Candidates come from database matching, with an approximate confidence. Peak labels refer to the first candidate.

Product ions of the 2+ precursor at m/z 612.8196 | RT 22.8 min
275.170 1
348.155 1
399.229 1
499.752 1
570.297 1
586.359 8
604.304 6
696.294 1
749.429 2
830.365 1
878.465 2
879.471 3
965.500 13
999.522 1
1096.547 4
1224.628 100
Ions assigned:
y5: 586.359
y6: 749.429
y7: 878.465
y8: 965.500
y9: 1096.547
b6: 696.294
y3-NH3: 399.229
prec-NH3++: 604.304
prec: 1224.628
y7 isotope: 879.471
Best match: KMSEYGLQLR - 0.99
Theoretical neutral mass: 1223.6332 Da | Mass error: -7.0 ppm | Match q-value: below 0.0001 | Measured neutral mass: 1223.625 Da

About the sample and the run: Protein digestion was performed with trypsin.